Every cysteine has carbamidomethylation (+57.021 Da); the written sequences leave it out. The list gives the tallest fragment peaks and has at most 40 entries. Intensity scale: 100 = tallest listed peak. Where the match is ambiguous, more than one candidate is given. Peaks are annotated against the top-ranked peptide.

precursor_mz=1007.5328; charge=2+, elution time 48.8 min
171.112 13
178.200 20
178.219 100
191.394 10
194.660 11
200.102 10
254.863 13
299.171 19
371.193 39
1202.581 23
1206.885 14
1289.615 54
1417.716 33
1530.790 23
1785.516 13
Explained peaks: 371.193 -> b3, 1202.581 -> y11, 1289.615 -> y12, 1417.716 -> y13, 1530.790 -> y14
Peptide: IEQIIKSGSDEVQVGQQR
Estimated confidence: very likely, 90%
Formula: C84H144N26O31
Theoretical neutral mass: 2013.0491 Da
Precursor error: +1.0 ppm
Explained intensity: 44%
Neutral mass: 2013.051 Da
Specificity: one end was not made by the enzyme

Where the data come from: The sample comes from Macaca mulatta. Experimental condition: material: depleted plasma; health: cortical injury of primary motor cortex; time: 14 days after injury (before second infusion). Protein cleavage by trypsin. Fragment spectra were generated by HCD and measured on Orbitrap Fusion Lumos.